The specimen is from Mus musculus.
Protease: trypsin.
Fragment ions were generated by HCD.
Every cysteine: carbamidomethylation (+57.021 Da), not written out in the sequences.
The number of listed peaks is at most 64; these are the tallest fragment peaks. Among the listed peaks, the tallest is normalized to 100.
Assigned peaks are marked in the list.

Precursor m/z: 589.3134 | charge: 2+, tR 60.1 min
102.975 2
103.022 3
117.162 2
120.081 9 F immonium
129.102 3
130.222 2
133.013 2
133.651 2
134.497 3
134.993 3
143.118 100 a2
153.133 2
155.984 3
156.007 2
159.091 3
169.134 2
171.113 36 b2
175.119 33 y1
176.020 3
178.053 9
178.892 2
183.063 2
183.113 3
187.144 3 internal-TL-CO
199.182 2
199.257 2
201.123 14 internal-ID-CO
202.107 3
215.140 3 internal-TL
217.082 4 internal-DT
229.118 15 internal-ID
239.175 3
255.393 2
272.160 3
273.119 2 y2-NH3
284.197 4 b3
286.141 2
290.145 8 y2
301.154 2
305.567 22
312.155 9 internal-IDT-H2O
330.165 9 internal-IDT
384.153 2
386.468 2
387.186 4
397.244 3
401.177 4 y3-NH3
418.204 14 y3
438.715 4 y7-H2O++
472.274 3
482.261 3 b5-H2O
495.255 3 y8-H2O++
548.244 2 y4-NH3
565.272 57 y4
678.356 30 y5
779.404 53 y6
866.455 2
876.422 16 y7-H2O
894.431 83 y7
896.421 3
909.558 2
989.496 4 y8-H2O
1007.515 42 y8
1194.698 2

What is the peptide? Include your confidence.
GIIDTLFQDR (confident, 99%)

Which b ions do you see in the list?
b2 and b3.